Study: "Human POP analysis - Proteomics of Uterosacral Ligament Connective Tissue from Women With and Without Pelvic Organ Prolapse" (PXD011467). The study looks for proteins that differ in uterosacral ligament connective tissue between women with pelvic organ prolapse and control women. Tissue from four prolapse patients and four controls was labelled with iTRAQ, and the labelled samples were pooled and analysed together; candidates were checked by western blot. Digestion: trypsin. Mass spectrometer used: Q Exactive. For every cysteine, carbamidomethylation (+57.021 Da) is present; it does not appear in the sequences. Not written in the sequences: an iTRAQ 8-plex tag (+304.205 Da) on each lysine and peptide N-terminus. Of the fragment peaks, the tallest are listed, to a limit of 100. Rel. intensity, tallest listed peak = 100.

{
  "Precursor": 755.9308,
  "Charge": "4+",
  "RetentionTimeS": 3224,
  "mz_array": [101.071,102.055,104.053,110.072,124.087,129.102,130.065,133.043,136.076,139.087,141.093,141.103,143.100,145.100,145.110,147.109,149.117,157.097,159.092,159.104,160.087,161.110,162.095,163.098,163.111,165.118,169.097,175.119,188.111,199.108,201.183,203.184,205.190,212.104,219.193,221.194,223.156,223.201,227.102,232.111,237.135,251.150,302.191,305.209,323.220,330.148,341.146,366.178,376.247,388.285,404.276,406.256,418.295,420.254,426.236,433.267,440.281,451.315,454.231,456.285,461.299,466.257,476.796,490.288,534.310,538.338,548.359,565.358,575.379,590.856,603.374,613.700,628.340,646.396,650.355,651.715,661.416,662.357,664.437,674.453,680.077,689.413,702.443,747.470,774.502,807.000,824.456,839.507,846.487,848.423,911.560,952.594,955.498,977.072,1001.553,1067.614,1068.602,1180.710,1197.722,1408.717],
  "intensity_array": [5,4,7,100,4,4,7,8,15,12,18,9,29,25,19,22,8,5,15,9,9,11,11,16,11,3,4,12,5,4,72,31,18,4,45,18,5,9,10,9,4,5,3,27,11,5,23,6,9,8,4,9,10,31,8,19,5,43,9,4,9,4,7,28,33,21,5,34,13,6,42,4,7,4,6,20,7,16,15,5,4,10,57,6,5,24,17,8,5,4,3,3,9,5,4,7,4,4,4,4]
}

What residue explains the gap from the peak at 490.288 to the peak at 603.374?
The spacing of 113.086 matches leucine or isoleucine (L/I), whose residue mass is 113.084.

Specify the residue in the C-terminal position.
Lysine [K].

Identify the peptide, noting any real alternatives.
QGIVHLDLKPENIMCVNK
Conf.: confident

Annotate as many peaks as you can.
  110.07 H immonium
  702.44 b4+
  451.32 y1+
  603.37 b3+
  565.36 y2+
  534.31 b7++
  420.25 b5++
  490.29 b2+
  305.21 tag ion
  807.00 b9++
  341.15 internal PEN
  538.34 b9+++
  651.72 b12+++
  433.27 b1+
  824.46 y4+
  664.44 y3+
  575.38 a3+
  689.41 b13+++
  227.10 internal PE
  955.50 y5+
  454.23 internal PENI
  133.04 C(cam) immonium
  839.51 b5+
  661.42 internal DLK
  1067.61 b7+
  104.05 M immonium
  476.80 b6++
  366.18 internal HLD
  590.86 b8++
  101.07 Q immonium
  774.50 internal LDLK
  977.07 b12++
  251.15 internal HL
  223.16 internal HL-CO
  1408.72 y9+
  102.06 E immonium
  199.11 internal PE-CO
  1180.71 b8+
  613.70 b11+++
  237.14 internal VH
  952.59 b6+

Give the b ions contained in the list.
b1, b2, b3, b4, b5, b6, b7, b8, b9, b11, b12 and b13.

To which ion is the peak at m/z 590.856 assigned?
The ion b8++ gives the peak at m/z 590.856; it corresponds to the first 8 residues (QGIVHLDL), charge 2+.

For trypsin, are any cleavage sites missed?
None.